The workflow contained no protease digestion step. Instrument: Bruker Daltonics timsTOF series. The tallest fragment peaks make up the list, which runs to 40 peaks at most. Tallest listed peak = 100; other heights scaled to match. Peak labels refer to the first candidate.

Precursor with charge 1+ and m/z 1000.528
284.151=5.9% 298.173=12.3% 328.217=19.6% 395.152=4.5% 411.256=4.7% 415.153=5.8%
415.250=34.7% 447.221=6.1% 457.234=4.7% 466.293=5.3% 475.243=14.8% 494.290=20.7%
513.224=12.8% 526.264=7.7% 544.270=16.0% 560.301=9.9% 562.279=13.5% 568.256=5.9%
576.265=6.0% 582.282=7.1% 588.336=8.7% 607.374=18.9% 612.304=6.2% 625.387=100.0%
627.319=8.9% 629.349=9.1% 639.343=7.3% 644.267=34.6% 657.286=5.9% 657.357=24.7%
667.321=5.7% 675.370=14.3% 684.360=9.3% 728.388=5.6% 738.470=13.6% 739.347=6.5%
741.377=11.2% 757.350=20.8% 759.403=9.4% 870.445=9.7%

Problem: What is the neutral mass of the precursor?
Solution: Computed: 999.521 Da. Method: (m/z − 1.00728) × 1.

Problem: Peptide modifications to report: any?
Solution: No reportable modification.

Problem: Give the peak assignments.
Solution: 447.221 y4; 560.301 y5; 657.357 y6; 625.387 b6; 639.343 y6-18; 607.374 b6-18

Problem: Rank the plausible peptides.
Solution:
* FVPPLAEDL (highly likely)